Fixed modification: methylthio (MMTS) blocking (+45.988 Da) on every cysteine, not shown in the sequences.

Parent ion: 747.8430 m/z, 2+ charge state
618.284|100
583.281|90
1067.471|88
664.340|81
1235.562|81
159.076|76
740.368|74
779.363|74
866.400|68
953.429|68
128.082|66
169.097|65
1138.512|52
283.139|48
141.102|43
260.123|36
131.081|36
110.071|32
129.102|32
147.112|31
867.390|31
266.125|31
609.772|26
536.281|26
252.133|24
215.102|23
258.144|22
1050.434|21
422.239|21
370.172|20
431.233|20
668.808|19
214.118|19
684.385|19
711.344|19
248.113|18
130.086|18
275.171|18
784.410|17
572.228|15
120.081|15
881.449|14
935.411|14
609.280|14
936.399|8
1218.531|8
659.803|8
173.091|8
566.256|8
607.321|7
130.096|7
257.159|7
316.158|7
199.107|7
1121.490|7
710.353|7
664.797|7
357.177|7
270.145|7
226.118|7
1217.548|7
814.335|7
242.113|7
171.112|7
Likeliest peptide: SATPANSSN[Deamidated]GANFQK (firm)
Elemental formula: C61H95N19O25 | Calculated monoisotopic mass: 1493.6747 Da | Mass error: -2.1 ppm | Intensity explained: 71% | Bond coverage: 13 of 14 | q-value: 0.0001 | Protein match: ADP-ribosylation factor GTPase-activating protein GCS1 (GCS1, P35197) | Organism: Saccharomyces cerevisiae | Residues whose order the peaks leave open: S1-A2
Peaks accounted for: 618.28 [y12(2+)], 1067.47 [y10], 664.34 [y6], 1235.56 [y12], 159.08 [b2], 779.36 [y7], 866.40 [y8], 953.43 [y9], 169.10 [internal PA], 1138.51 [y11], 283.14 [internal PAN], 141.10 [internal PA-CO], 260.12 [b3], 131.08 [a2], 129.10 [y1-H2O], 147.11 [y1], 609.77 [y12-NH3(2+)], 536.28 [y4], 252.13 [internal ATP-H2O], 258.14 [y2-NH3], 422.24 [y3], 370.17 [internal PANS], 668.81 [y13(2+)], 130.09 [y1-NH3], 275.17 [y2], 572.23 [internal PANSSN[Deamidated]], 120.08 [imm(F)], 935.41 [y9-H2O], 609.28 [y12-H2O(2+)], 936.40 [y9-NH3], 1218.53 [y12-NH3], 659.80 [y13-H2O(2+)], 173.09 [internal AT], 607.32 [y5], 257.16 [y2-H2O], 199.11 [internal TP], 1121.49 [y11-NH3], 357.18 [b4], 270.15 [internal ATP], 1217.55 [y12-H2O], 242.11 [b3-H2O], 171.11 [internal TP-CO]

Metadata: This one is from Saccharomyces cerevisiae. Experimental condition: material: whole cell lysate, affinity pulldown eluate; medium: YPD; time: mid-exponential phase. Peptides were produced with trypsin as the protease. MS/MS acquired on Q Exactive.